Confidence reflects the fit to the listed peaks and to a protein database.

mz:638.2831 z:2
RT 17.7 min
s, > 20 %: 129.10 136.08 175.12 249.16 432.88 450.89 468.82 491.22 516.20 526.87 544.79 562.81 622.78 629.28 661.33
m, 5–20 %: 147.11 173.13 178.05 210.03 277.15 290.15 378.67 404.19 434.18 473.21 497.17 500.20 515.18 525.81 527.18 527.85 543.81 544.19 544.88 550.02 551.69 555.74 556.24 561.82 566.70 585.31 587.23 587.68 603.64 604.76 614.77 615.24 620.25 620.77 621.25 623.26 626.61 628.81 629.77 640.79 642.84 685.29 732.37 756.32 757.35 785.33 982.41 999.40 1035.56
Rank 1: LYNEAGISNDR with an aluminium ion in place of three protons (+23.958 Da); the site is not settled - good, 90%
Precursor neutral mass: 1274.552 Da
Peaks accounted for:
175.12,y1
290.15,y2
404.19,y3
491.22,y4
661.33,y6
732.37,y7
999.40,y9
500.20,y9++
277.15,b2
544.19,b4
615.24,b5
785.33,b7
473.21,y4-H2O
434.18,y8-H2O++
527.18,b4-NH3
249.16,a2
516.20,a4
757.35,a7
629.28,precursor-H2O++
629.77,precursor-NH3++
136.08,immonium Y

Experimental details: The protein sample was treated with trypsin for digestion. Instrument and fragmentation method: LTQ Orbitrap Elite, HCD.